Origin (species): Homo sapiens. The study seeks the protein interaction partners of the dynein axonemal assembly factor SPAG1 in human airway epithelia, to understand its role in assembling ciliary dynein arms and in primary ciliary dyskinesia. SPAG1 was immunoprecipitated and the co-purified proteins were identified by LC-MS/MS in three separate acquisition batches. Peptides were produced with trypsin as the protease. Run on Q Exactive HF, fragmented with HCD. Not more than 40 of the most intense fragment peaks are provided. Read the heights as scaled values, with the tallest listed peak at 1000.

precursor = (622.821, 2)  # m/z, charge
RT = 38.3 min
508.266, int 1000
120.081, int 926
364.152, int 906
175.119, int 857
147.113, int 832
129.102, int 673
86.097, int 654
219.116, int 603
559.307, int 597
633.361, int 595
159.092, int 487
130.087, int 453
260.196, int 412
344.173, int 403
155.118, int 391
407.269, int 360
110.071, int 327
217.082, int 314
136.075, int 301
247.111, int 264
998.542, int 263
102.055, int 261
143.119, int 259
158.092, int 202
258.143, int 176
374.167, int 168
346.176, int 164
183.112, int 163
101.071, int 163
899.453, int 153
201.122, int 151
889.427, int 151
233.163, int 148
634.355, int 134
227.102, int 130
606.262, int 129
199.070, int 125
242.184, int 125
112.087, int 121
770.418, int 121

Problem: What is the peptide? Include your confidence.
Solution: M[Oxidation]VVEHPEFLK (prob. 99%)

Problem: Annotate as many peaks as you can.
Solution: 147.113 y1, 260.196 y2, 407.269 y3, 633.361 y5, 770.418 y6, 899.453 y7, 998.542 y8, 247.111 b2, 346.176 b3, 129.102 y1-18, 130.087 y1-17, 242.184 y2-18, 183.112 b2-64, 219.116 a2, 227.102 internal-PE, 86.097 imm. L/I, 102.055 imm. E, 110.071 imm. H, 120.081 imm. F

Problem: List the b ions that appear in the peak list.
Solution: b2 and b3.

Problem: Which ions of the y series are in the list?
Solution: y1, y2, y3, y5, y6, y7 and y8.

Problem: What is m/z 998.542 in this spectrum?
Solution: The peak at m/z 998.542 belongs to y8, i.e. the last 8 residues (VEHPEFLK), charge 1+.

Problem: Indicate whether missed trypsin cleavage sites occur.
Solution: Missed cleavages: none.